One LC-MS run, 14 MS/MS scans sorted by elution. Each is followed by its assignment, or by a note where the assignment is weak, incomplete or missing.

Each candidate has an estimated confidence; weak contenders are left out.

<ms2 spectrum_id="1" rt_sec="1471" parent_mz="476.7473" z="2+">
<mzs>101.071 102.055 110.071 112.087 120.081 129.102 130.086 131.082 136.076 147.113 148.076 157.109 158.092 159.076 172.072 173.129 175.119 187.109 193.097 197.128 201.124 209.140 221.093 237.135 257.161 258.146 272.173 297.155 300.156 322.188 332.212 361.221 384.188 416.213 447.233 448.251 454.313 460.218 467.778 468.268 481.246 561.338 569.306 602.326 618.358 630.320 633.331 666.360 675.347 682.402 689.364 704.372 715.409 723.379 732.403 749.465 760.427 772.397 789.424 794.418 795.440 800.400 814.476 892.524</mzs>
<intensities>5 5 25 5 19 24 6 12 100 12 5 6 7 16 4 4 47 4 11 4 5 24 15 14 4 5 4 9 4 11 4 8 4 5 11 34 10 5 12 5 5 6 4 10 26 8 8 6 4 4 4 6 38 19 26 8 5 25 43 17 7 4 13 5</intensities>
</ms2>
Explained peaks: 175.119 [y1], 361.221 [y3], 448.251 [y4], 561.338 [y5], 618.358 [y6], 732.403 [y7], 789.424 [y8], 221.093 [b2], 157.109 [y1-18], 158.092 [y1-17], 257.161 [y2-17], 772.397 [y8-17], 193.097 [a2], 172.072 [int(GN)], 173.129 [int(LS-28)], 187.109 [int(SV)], 201.124 [int(LS)], 258.146 [int(GLS)], 112.087 [imm. R-17], 136.076 [imm. Y]
Rank 1: YGNGLSSVR
Posterior probability: 99%
Runners-up: none
Chemical formula: C40H65N13O14 | Share of listed intensity explained: 47% | Backbone bonds with an ion: 7 of 8 | Observed mass: 951.480 Da

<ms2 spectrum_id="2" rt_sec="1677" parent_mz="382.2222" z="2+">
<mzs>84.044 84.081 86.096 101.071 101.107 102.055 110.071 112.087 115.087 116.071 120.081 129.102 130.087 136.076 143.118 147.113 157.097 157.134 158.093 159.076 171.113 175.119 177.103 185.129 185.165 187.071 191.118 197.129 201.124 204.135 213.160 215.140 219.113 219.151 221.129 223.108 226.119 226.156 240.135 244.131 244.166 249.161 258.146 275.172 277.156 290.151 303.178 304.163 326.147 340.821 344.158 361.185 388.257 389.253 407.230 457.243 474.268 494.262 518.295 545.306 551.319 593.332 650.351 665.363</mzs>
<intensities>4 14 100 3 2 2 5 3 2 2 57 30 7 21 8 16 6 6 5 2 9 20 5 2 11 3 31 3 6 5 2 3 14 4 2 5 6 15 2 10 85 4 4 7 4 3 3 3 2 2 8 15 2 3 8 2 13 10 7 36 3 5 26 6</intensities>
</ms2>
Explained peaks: 147.113 [y1], 244.166 [y2], 407.230 [y3], 494.262 [y4], 593.332 [y5], 650.351 [y6], 171.113 [b2], 129.102 [y1-18], 130.087 [y1-17], 226.156 [y2-18], 143.118 [a2], 157.097 [int(GV)], 226.119 [int(GVS-18)], 244.131 [int(GVS)], 84.081 [imm. K-17], 86.096 [imm. L/I], 101.107 [imm. K], 136.076 [imm. Y]
Rank 1: LGVSYPK
Posterior probability: 95%
Runners-up: none
Chemical formula: C36H58N8O10 | Share of listed intensity explained: 53% | Backbone bonds with an ion: 6 of 6 | Observed mass: 762.430 Da

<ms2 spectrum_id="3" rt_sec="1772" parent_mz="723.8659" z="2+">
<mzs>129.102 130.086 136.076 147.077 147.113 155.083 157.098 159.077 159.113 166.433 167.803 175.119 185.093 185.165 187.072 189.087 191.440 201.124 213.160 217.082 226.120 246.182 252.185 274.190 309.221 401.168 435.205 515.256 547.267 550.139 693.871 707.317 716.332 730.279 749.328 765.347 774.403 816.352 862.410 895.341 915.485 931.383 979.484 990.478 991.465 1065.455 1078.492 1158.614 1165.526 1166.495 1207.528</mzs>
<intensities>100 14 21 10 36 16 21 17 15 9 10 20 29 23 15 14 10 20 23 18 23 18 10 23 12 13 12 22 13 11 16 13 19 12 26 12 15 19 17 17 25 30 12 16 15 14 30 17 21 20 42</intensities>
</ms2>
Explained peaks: no ion series assigned
Rank 1: not identified
Observed mass: 1445.717 Da

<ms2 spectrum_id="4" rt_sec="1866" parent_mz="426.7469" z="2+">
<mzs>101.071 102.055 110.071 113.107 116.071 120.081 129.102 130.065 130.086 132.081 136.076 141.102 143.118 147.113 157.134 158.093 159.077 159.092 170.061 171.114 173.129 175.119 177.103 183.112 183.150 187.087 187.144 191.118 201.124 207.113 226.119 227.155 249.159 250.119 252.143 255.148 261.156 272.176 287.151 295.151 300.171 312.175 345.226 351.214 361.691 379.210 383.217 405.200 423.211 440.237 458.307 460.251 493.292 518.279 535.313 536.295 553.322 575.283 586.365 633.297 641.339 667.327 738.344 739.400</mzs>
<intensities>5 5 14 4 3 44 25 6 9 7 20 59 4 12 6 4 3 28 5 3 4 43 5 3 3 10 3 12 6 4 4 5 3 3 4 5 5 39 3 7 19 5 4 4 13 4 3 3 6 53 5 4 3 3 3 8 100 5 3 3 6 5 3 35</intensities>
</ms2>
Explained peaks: 175.119 [y1], 312.175 [y2], 383.217 [y3], 440.237 [y4], 553.322 [y5], 739.400 [y6], 300.171 [b2], 158.093 [y1-17], 295.151 [y2-17], 423.211 [y4-17], 536.295 [y5-17], 361.691 [y6-17^2+], 272.176 [a2], 143.118 [int(LG-28)], 171.114 [int(LG)], 379.210 [int(LGAH)], 110.071 [imm. H], 159.092 [imm. W]
Rank 1: IWLGAHR
Posterior probability: 98%
Runners-up: none
Chemical formula: C40H61N13O8 | Share of listed intensity explained: 53% | Backbone bonds with an ion: 6 of 6 | Observed mass: 851.479 Da

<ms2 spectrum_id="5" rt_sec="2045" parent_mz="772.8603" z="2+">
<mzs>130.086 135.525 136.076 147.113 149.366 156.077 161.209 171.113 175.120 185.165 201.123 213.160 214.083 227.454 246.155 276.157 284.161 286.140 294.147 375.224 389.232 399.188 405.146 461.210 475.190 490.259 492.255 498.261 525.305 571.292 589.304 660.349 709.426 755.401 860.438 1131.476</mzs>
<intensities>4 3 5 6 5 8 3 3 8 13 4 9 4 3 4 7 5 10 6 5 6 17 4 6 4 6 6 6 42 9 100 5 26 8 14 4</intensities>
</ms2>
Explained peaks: no ion series assigned
Rank 1: unknown
Observed mass: 1543.706 Da

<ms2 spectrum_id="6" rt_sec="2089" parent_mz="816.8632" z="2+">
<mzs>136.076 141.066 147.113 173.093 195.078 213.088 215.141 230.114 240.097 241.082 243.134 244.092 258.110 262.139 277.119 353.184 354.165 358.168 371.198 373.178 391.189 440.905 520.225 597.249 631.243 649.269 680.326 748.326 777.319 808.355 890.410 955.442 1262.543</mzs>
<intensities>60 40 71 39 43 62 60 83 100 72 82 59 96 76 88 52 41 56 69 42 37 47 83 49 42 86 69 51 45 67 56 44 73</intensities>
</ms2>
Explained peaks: 147.113 [y1], 262.139 [y2], 391.189 [y3], 520.225 [y4], 649.269 [y5], 777.319 [y6], 890.410 [y7], 1262.543 [y10], 258.110 [b2], 371.198 [b3], 373.178 [y3-18], 240.097 [b2-18], 241.082 [b2-17], 353.184 [b3-18], 354.165 [b3-17], 597.249 [b5-18], 230.114 [a2], 808.355 [prec-17^2+], 215.141 [int(EL-28)], 243.134 [int(EL)], 244.092 [int(DQ)]
Rank 1: QELEDQLQEEEDK
Posterior probability: 90%
Runners-up: none
Chemical formula: C66H105N17O31 | Share of listed intensity explained: 69% | Backbone bonds with an ion: 9 of 12 | Observed mass: 1631.712 Da

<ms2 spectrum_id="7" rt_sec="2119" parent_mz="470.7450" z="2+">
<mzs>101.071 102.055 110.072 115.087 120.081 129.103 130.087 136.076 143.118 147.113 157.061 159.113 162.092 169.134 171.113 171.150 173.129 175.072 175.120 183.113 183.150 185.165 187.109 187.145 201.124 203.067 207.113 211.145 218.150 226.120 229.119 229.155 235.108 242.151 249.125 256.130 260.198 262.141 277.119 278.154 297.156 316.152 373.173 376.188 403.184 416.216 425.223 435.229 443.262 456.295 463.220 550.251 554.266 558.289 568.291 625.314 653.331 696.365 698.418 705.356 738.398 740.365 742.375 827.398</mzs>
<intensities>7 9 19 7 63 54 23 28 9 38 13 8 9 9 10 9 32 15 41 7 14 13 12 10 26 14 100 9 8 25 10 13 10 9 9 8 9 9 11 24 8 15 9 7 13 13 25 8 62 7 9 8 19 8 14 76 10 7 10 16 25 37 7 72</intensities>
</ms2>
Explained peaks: 147.113 [y1], 278.154 [y2], 425.223 [y3], 554.266 [y4], 653.331 [y5], 740.365 [y6], 827.398 [y7], 201.124 [b2], 129.103 [y1-18], 130.087 [y1-17], 183.113 [b2-18], 173.129 [a2], 316.152 [int(SVE)], 376.188 [int(VEF)], 403.184 [int(SSVE)], 463.220 [int(SVEF)], 102.055 [imm. E], 120.081 [imm. F]
Rank 1: ISSVEFMK
Posterior probability: 99%
Runners-up: none
Chemical formula: C42H69N9O13S | Share of listed intensity explained: 39% | Backbone bonds with an ion: 7 of 7 | Observed mass: 939.475 Da

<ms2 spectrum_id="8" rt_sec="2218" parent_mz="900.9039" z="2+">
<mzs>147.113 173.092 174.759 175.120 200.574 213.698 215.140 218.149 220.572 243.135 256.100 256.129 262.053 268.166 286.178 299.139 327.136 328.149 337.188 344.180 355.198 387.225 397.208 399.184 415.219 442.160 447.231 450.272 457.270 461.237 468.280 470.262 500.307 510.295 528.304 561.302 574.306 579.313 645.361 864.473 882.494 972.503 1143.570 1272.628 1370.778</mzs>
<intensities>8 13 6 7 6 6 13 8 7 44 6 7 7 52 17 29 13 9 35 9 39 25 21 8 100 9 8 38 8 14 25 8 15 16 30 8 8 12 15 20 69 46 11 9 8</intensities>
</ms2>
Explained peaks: 147.113 [y1], 218.149 [y2], 461.237 [y4], 645.361 [y6], 972.503 [y9], 1143.570 [y11], 1272.628 [y12], 327.136 [b2], 442.160 [b3], 299.139 [a2]
Rank 1: YYDSEGNPTEALNEAK
Posterior probability: 95%
Runners-up: none
Chemical formula: C77H113N19O31 | Share of listed intensity explained: 19% | Backbone bonds with an ion: 9 of 15 | Observed mass: 1799.793 Da

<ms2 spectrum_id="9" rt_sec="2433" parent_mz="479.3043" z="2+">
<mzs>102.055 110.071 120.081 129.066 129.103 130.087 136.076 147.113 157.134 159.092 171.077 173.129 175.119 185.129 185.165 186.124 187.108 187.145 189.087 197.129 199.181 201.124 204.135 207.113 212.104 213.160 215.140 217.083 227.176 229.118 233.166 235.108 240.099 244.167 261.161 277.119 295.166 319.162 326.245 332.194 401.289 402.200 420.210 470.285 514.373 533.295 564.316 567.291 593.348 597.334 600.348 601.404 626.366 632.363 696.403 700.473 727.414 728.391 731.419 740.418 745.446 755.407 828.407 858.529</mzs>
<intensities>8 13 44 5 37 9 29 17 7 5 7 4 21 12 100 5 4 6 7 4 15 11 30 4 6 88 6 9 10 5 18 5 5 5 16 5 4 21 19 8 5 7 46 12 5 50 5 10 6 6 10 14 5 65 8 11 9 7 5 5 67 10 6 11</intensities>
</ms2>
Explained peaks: 147.113 [y1], 204.135 [y2], 319.162 [y3], 420.210 [y4], 533.295 [y5], 632.363 [y6], 745.446 [y7], 858.529 [y8], 213.160 [b2], 326.245 [b3], 129.103 [y1-18], 130.087 [y1-17], 186.124 [y2-18], 187.108 [y2-17], 402.200 [y4-18], 185.165 [a2], 187.145 [int(IT-28)], 189.087 [int(TD-28)], 197.129 [int(IT-18)], 199.181 [int(LL-28)], 215.140 [int(IT)], 217.083 [int(TD)], 227.176 [int(LL)]
Rank 1: VLLVITDGK
Posterior probability: 50%
Runners-up: VILVLTDGK 50%
Observed mass: 956.594 Da

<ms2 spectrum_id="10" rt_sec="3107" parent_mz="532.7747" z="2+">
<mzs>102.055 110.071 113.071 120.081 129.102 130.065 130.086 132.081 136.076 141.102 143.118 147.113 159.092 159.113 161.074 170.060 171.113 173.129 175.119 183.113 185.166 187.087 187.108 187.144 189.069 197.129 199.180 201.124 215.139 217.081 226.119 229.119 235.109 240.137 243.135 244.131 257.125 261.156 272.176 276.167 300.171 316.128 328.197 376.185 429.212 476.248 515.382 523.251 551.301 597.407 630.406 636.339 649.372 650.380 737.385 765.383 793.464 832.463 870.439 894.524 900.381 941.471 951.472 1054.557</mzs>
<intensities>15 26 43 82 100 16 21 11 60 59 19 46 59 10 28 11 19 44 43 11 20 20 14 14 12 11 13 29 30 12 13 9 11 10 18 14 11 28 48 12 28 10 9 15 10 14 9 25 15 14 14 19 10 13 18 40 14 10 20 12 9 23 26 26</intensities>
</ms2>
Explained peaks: 147.113 [y1], 261.156 [y2], 376.185 [y3], 523.251 [y4], 636.339 [y5], 765.383 [y6], 951.472 [y7], 300.171 [b2], 429.212 [b3], 129.102 [y1-18], 130.086 [y1-17], 244.131 [y2-17], 272.176 [a2], 102.055 [imm. E], 120.081 [imm. F], 159.092 [imm. W]
Rank 1: LWEIFDNK
Posterior probability: 99%
Runners-up: none
Chemical formula: C51H73N11O14 | Share of listed intensity explained: 39% | Backbone bonds with an ion: 7 of 7 | Observed mass: 1063.535 Da

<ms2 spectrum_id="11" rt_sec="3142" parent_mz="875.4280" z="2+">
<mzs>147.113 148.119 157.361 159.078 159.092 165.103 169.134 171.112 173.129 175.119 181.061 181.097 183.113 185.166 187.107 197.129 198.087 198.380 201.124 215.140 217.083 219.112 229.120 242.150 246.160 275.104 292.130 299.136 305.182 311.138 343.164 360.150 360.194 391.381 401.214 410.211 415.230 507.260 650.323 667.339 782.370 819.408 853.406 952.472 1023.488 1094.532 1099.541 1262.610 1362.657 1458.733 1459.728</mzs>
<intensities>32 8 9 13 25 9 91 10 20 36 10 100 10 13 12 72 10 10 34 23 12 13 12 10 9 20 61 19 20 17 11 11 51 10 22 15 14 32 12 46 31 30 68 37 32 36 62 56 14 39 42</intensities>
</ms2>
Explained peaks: 147.113 [y1], 305.182 [y3], 667.339 [y6], 782.370 [y7], 853.406 [y8], 952.472 [y9], 1099.541 [y10], 1262.610 [y11], 1458.733 [y13], 292.130 [b2], 201.124 [y2-17], 415.230 [y4-18], 650.323 [y6-17], 275.104 [b2-17], 360.194 [int(PVY)], 410.211 [int(VYF)], 507.260 [int(PVYF)], 1459.728 [y13 isotope]
Rank 1: YQPVYFVADSFQSAK
Posterior probability: 99%
Runners-up: none
Chemical formula: C83H116N18O24 | Share of listed intensity explained: 48% | Backbone bonds with an ion: 9 of 14 | Observed mass: 1748.841 Da

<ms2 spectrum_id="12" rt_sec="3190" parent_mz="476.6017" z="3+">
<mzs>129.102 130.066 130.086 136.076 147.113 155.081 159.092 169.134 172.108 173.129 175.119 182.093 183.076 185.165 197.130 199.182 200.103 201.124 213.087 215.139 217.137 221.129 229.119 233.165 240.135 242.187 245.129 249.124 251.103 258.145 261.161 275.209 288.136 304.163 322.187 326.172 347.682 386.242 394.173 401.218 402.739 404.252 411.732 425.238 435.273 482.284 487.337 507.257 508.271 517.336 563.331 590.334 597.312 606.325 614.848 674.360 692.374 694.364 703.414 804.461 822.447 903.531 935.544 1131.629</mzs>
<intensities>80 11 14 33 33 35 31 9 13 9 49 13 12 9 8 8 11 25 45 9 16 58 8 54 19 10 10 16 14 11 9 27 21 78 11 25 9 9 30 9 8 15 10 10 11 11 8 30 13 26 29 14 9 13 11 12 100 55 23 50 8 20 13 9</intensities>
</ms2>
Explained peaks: 175.119 [y1], 482.284 [y4], 597.312 [y5], 694.364 [y6], 347.682 [y6^2+], 411.732 [y7^2+], 935.544 [y8], 590.334 [y10^2+], 249.124 [b2], 221.129 [a2]
Rank 1: TFLMLKPDAVHR
Posterior probability: 95%
Runners-up: none
Chemical formula: C65H106N18O16S | Share of listed intensity explained: 17% | Backbone bonds with an ion: 7 of 11 | Observed mass: 1426.783 Da

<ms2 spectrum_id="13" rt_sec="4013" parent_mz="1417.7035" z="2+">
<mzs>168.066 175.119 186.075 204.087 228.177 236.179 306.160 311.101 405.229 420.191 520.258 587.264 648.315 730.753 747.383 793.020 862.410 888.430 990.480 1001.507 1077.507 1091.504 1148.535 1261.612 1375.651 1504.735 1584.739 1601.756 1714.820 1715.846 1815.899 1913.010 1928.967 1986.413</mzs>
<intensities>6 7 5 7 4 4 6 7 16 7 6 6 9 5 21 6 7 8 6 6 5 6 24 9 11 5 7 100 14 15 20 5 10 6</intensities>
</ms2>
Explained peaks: no ion series assigned
Rank 1: unknown
Observed mass: 2833.392 Da

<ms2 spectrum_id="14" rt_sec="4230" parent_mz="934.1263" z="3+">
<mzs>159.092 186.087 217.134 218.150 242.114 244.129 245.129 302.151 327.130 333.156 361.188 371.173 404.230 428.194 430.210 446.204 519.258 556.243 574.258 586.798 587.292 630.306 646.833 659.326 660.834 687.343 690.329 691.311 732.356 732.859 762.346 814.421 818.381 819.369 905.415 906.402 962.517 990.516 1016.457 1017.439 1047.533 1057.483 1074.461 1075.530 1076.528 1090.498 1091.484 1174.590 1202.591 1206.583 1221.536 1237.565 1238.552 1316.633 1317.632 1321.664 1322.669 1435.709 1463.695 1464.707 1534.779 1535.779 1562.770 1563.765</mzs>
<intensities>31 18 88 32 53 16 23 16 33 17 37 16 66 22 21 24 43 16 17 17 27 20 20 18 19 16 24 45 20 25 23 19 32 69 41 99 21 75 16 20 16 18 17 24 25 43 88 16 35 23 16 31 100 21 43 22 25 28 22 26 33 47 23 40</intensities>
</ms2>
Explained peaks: no ion series assigned
Rank 1: none found
Observed mass: 2799.357 Da

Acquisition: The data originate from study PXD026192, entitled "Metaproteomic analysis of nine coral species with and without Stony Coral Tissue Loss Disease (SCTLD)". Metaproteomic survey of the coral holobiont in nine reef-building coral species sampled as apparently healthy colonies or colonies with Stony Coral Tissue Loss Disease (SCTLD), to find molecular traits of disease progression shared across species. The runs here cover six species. Coral skeleton with tissue was lysed in 5% SDS by brushing and tip sonication, then reduced (DTT), alkylated (CAA) and trypsin-digested on micro S-traps; label-free bottom-up LC-MS/MS on an Orbitrap Fusion Lumos. The sample: organism: Pseudodiploria clivosa; material: coral nubbin (tissue with skeleton). The protease here was trypsin. The experiment used Orbitrap Fusion Lumos as its mass spectrometer.